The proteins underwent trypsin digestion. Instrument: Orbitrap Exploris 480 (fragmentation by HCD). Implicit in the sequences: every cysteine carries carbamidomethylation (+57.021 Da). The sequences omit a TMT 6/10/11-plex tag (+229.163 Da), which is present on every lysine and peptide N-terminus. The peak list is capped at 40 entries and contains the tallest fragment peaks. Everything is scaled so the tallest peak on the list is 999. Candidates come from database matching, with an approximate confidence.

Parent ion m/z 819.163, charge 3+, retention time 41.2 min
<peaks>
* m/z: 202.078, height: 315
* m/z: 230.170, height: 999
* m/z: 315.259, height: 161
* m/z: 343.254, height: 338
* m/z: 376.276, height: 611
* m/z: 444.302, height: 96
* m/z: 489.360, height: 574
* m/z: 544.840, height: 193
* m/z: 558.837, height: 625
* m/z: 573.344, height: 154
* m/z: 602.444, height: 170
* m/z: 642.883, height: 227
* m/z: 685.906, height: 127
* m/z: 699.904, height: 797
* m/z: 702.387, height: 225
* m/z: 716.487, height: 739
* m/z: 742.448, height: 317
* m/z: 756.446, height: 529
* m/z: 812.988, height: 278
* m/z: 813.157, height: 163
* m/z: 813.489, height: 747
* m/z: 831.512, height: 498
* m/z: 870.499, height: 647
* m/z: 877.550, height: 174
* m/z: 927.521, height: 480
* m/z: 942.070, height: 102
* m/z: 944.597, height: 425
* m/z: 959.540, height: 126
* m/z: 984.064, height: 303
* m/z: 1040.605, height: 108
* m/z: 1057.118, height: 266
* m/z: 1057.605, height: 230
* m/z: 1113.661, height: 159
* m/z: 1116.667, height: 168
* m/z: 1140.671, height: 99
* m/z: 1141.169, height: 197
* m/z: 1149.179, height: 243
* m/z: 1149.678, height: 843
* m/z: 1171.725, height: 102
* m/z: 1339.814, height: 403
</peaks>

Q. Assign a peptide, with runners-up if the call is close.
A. LTEEGKPANIIDNILK
Assignment confidence: 99%

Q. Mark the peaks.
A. 376.28 is y1, 489.36 is y2, 602.44 is y3, 716.49 is y4, 831.51 is y5, 944.60 is y6, 1171.73 is y8, 1339.81 is y10, 877.55 is y12++, 942.07 is y13++, 1057.12 is y15++, 343.25 is b1, 444.30 is b2, 573.34 is b3, 702.39 is b4, 1116.67 is b6, 558.84 is b6++, 642.88 is b8++, 699.90 is b9++, 756.45 is b10++, 812.99 is b11++, 870.50 is b12++, 927.52 is b13++, 984.06 is b14++, 1040.61 is b15++, 315.26 is a1, 813.16 is precursor-H2O+++, 813.49 is precursor-NH3+++, 230.17 is whole tag